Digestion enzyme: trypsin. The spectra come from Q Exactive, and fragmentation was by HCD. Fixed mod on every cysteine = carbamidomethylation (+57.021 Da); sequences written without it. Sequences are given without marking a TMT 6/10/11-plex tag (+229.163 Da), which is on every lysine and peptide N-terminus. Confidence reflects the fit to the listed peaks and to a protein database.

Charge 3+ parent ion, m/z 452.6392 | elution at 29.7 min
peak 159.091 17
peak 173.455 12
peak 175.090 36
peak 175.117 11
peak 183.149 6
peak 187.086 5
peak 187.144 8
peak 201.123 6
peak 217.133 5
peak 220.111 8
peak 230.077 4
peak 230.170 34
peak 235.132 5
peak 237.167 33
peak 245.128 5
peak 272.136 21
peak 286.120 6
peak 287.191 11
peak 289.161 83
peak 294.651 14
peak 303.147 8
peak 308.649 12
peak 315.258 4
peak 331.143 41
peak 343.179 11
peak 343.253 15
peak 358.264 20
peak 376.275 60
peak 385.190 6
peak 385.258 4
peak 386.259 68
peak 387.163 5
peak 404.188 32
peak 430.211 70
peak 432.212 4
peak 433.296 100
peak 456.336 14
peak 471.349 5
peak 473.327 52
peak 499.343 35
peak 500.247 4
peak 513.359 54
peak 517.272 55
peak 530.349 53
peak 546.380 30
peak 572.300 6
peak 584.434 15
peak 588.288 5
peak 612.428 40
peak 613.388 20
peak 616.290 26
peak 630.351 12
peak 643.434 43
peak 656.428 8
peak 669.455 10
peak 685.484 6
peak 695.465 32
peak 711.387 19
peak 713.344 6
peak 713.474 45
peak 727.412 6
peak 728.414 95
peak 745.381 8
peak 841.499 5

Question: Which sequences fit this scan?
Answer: LLGVTLGPK
Probability correct: 99%

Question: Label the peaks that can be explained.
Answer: 376.275 y1 | 473.327 y2 | 237.167 y2^2 | 530.349 y3 | 643.434 y4 | 343.253 b1 | 456.336 b2 | 513.359 b3 | 612.428 b4 | 713.474 b5 | 358.264 y1-H2O | 695.465 b5-H2O | 315.258 a1 | 584.434 a4 | 685.484 a5 | 230.170 whole tag
Likely interfering peptide: GVLNDLLDNR [z=3] - 175.117 y1 | 289.161 y2 | 386.259 b2 | 404.188 y3 | 499.343 b3 | 517.272 y4 | 613.388 b4 | 630.351 y5 | 728.414 b5 | 745.381 y6 | 841.499 b6